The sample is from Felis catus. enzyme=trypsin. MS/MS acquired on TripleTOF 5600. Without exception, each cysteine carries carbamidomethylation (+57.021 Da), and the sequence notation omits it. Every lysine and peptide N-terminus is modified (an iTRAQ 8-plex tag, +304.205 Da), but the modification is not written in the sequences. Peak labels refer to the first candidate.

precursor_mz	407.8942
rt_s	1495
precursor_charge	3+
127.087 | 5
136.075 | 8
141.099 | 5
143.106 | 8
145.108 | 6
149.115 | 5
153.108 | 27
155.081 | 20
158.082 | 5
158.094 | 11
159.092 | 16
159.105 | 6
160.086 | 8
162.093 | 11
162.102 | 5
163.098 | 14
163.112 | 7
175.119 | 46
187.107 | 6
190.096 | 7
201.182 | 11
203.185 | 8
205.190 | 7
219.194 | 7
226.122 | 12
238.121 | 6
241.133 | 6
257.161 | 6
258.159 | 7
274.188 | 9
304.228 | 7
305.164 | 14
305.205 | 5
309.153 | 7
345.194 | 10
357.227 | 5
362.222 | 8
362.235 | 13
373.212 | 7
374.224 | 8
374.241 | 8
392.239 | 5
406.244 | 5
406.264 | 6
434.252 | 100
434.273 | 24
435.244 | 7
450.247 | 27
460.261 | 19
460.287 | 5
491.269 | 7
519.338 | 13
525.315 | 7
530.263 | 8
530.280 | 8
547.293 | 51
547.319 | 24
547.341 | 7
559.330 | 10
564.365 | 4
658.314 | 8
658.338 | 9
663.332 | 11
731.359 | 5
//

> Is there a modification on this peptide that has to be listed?
The answer is no.

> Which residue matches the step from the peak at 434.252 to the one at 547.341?
Spacing 113.089 -> leucine or isoleucine (L/I), residue mass 113.084.

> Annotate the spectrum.
175.119 = y1 +R, 450.247 = y4 +GAF, 547.293 = y5 +P, 434.252 = b1 +E, 547.341 = b2 +I, 158.094 = y1-NH3, 305.164 = y2-NH3, 530.280 = y5-NH3, 658.338 = y6-NH3, 406.264 = a1, 519.338 = a2

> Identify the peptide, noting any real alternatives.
{"EIQPGAFR": "probable, 90%"}

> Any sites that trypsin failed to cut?
Missed sites: 0.

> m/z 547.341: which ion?
mz=547.341; ion=b2; description=the first 2 residues (EI), charge 1+